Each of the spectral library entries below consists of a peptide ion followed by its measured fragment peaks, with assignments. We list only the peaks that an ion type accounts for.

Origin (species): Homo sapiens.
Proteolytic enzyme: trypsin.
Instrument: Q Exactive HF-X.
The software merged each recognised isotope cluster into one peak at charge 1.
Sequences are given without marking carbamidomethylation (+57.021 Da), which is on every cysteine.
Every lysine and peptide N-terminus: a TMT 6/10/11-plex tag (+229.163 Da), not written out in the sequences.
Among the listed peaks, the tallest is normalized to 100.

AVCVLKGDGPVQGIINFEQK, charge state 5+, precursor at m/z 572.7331
101.071 21 immonium Q
102.055 9 immonium E
120.081 91 immonium F
230.171 43 intact tag
301.208 6 b1
376.277 100 y1
400.276 11 b2
487.308 8 y2-NH3
504.335 30 y2
528.372 10 int. LKG
560.308 18 b3
587.336 4 int. KGDG
615.367 4 y3-H2O
633.378 10 y3
659.376 10 b4
780.447 5 y4
894.491 5 y5
1129.719 22 b6
1186.741 3 b7
1301.768 32 b8
1358.790 51 b9
1526.917 8 a11
1554.912 10 b11
1682.973 6 b12
1722.980 3 b13-NH3
1739.992 25 b13
1853.076 3 b14
Confidence: 0.99